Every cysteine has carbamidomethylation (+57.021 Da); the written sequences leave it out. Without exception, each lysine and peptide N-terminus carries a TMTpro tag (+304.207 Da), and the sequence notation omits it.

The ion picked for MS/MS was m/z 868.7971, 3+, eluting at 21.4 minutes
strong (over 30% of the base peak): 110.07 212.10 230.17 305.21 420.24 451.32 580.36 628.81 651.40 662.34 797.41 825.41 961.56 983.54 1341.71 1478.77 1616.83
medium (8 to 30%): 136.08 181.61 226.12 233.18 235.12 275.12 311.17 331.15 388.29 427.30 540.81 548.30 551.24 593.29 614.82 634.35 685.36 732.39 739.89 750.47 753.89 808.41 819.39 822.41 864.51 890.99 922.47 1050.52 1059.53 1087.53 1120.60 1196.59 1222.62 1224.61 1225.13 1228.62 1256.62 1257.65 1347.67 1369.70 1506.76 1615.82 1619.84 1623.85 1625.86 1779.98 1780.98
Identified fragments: no ion series assigned
First choice: no confident match
Measured neutral mass: 2603.369 Da

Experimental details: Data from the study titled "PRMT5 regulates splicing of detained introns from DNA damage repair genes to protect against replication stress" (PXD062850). The sample analysed here came from Homo sapiens. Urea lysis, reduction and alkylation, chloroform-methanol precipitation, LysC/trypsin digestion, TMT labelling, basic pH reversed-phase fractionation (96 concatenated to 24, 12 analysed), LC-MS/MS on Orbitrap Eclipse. Experimental condition: material: Merkel cell carcinoma cells. The digest was prepared with trypsin. MS instrument: Orbitrap Eclipse | fragmentation: HCD.